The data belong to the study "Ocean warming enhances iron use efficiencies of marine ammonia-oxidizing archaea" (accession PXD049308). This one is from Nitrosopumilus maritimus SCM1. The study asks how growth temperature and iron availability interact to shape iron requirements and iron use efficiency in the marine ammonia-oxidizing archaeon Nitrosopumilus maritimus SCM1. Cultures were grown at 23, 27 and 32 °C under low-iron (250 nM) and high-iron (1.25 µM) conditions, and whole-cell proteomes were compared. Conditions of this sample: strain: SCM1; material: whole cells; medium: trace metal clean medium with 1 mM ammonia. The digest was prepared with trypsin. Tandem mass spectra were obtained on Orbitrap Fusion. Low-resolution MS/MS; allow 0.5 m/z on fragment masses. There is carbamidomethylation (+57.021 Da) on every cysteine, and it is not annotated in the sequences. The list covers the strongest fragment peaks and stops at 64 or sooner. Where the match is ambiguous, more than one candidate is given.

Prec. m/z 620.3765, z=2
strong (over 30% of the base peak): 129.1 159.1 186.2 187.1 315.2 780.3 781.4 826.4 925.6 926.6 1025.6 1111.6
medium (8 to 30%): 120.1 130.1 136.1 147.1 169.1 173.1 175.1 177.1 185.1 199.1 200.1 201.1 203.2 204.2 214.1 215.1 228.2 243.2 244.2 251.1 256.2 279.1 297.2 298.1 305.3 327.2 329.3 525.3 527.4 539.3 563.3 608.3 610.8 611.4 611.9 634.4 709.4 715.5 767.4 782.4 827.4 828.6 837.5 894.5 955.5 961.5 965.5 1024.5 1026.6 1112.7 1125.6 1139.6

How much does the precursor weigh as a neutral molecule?
Using (m/z − 1.00728) × 2, the mass is 1238.738 Da.

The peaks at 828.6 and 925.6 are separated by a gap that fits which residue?
The difference is 97.0, which corresponds to proline (P), residue mass 97.1.

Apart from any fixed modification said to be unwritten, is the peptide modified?
No modifications to list.

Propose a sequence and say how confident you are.
KGEPIGVAVTIR
Probability correct: 99%

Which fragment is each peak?
169.1: b2-NH3
175.1: y1
186.2: b2
297.2: b3-H2O
298.1: b3-NH3
315.2: b3
525.3: b5
611.4: parent-H2O++
715.5: y7
828.6: y8
925.6: y9
926.6: y9 isotope
1111.6: y11
1112.7: y11 isotope

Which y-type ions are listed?
y1, y7, y8, y9 and y11.

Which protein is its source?
Large ribosomal subunit protein uL5 (rpl5, A9A5I2), residues 61 to 72.